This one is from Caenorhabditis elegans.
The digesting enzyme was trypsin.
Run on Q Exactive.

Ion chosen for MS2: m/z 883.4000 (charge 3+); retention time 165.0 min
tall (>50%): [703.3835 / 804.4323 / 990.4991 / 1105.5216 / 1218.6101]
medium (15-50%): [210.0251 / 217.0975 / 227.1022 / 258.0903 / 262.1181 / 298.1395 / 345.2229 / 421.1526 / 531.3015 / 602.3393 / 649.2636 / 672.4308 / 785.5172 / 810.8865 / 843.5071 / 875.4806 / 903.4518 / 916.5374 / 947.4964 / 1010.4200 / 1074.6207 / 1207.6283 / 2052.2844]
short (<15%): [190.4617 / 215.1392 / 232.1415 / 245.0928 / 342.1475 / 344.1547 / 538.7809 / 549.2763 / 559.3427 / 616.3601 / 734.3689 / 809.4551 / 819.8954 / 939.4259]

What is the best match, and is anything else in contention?
MSTDALNNYPC(+57.02)YIDDATTAWLGR
Reliability: 99%

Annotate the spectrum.
232.1415 is y2, 258.0903 is int. PC(+57.02), 345.2229 is y3, 421.1526 is int. YPC(+57.02), 531.3015 is y4, 602.3393 is y5, 649.2636 is int. PC(+57.02)YID, 703.3835 is y6, 804.4323 is y7, 875.4806 is y8, 990.4991 is y9, 1010.4200 is b9, 1105.5216 is y10, 1218.6101 is y11

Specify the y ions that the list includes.
y2, y3, y4, y5, y6, y7, y8, y9, y10 and y11.

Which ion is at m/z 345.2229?
Assignment for m/z 345.2229: y3, i.e. the last 3 residues (LGR), charge 1+.